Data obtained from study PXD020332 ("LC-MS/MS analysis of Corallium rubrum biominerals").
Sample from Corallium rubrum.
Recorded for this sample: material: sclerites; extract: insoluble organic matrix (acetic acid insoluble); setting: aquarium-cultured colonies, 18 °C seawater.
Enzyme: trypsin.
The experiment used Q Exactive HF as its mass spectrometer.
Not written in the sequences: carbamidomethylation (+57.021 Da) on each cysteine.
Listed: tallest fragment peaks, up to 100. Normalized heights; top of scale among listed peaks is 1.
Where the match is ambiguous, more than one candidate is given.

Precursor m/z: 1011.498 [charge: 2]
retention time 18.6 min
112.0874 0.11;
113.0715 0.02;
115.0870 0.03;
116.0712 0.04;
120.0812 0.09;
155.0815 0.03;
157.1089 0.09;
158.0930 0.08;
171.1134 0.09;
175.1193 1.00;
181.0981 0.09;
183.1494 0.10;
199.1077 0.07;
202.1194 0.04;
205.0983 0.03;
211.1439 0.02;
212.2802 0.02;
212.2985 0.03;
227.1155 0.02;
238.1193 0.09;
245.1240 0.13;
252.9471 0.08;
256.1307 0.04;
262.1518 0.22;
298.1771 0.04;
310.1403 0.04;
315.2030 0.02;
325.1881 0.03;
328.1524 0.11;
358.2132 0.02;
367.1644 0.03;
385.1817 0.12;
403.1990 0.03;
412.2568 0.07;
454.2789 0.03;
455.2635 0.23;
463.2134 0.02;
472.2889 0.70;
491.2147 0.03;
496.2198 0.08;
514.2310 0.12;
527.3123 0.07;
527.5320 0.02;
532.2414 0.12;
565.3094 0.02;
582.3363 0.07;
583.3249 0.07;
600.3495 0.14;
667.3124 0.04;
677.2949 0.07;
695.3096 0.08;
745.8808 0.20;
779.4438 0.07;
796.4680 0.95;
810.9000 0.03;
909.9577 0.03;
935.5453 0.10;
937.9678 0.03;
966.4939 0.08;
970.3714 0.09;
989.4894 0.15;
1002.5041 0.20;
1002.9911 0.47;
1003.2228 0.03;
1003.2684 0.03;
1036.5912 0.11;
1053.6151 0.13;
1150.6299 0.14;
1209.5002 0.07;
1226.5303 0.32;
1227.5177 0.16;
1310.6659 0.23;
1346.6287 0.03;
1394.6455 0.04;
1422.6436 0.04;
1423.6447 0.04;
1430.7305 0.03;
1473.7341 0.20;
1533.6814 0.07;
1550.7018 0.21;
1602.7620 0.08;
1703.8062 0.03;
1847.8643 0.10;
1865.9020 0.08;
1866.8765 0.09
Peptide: FGPTEYCNTRPVQPISR, probability 99%
Chemical formula: C88H136N26O27S
Monoisotopic mass: 2020.9789 Da
Matched intensity: 84%
Backbone bonds with an ion: 11 of 16
Protein: Scleritin (I1VRM5)
Observed mass: 2020.981 Da
Order taken from the database: P3-T4, C7-N8, T9-R10, P11-V12, P14-I15
Interpreted peaks: R-17 immonium 112.0874; F immonium 120.0812; int. GP 155.0815; y1-18 157.1089; y1-17 158.0930; int. PT-28 171.1134; y1 175.1193; int. PT-18 181.0981; int. PI-28 183.1494; int. PT 199.1077; b2 205.0983; int. PI 211.1439; int. GPT-18 238.1193; y2-17 245.1240; int. GPT 256.1307; y2 262.1518; int. PIS 298.1771; int. PTE-18 310.1403; int. PVQ 325.1881; int. PTE 328.1524; y3-17 358.2132; b4 403.1990; y4-18 454.2789; y4-17 455.2635; y4 472.2889; int. PTEY 491.2147; b5-18 514.2310; y9^2+ 527.3123; b5 532.2414; y5-18 582.3363; y5-17 583.3249; y5 600.3495; a6 667.3124; b6-18 677.2949; b6 695.3096; y12^2+ 745.8808; y7-17 779.4438; y7 796.4680; y8-17 935.5453; y16^2+ 937.9678; prec-18^2+ 1002.5041; prec-17^2+ 1002.9911; y9-17 1036.5912; y9 1053.6151; y10-17 1150.6299; b10-17 1209.5002; b10 1226.5303; y11-17 1310.6659; b12 1422.6436; b12 iso1 1423.6447; y12-17 1473.7341; b13-17 1533.6814; b13 1550.7018; y13-17 1602.7620; y14-17 1703.8062; b16 1847.8643